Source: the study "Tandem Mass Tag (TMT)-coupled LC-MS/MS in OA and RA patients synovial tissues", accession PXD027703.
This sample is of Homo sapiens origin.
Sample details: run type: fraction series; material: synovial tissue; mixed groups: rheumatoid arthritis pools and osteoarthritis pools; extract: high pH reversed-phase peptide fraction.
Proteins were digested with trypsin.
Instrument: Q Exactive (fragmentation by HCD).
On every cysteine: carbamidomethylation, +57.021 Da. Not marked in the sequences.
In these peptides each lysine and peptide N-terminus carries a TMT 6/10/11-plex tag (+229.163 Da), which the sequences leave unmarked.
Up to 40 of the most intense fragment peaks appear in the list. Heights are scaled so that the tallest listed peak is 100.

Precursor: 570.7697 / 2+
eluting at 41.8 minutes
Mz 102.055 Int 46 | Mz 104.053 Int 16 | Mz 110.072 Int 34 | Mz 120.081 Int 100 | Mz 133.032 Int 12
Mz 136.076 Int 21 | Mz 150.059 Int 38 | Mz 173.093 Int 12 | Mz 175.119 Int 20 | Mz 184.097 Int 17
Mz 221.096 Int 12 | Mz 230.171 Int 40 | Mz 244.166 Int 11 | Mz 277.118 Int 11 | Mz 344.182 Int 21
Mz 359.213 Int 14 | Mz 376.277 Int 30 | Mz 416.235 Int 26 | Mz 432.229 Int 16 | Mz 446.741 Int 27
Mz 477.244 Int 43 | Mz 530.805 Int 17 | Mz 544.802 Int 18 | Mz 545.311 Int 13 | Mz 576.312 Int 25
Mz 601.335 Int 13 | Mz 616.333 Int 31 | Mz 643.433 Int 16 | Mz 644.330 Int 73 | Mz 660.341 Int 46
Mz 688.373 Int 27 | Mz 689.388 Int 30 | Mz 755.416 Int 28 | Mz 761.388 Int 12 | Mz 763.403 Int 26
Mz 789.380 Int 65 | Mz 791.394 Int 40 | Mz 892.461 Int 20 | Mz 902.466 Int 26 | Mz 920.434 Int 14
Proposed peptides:
1) EGPMFEAM | firm
Modifications: only the fixed ones
Elemental formula: C47[13C]4H78N9[15N]O15S2
Precursor mass error: +4.8 ppm
Matched intensity: 43%
Cleavages seen: 6 of 7
Protein match: U2 snRNP-associated SURP motif-containing protein (U2SURP, O15042)
Protein's organism: Homo sapiens
Observed mass: 1139.525 Da
Peptide ends: one end was not made by the enzyme
Annotation:
  120.08 imm. F
  644.33 b4
  102.06 imm. E
  230.17 whole tag
  791.39 b5
  150.06 y1
  616.33 a4
  416.24 b2
  763.40 a5
  104.05 imm. M
  920.43 b6
  359.21 b1
  221.10 y2